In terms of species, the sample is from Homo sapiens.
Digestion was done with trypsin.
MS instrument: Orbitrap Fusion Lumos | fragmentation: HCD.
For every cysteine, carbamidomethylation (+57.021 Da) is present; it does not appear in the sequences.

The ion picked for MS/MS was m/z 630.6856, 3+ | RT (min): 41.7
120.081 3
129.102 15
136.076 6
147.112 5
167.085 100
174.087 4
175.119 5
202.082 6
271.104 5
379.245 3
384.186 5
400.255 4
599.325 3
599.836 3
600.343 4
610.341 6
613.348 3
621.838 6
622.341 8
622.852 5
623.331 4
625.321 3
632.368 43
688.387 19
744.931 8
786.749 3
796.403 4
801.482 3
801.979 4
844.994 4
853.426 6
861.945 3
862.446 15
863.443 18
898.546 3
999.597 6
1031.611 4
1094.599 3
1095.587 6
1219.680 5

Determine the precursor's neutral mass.
Applying (m/z − 1.00728) × 3 yields 1889.035 Da.

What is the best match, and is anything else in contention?
NSSLIGVGYTQTLRPGVK
Match confidence: 0.99
Not ruled out: n/a

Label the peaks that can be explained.
147.11 [y1 +K] | 400.26 [y4 +PGV] | 898.55 [y8] | 999.60 [y9 +T] | 1219.68 [y11 +GY] | 610.34 [y11^2] | 688.39 [y13^2 +GV] | 744.93 [y14^2 +I] | 801.48 [y15^2 +L] | 844.99 [y16^2 +S] | 202.08 [b2 +NS] | 129.10 [y1-18] | 271.10 [b3-18] | 384.19 [b4-18] | 174.09 [a2] | 136.08 [Y immonium] | 801.98 [y15^2 M+1]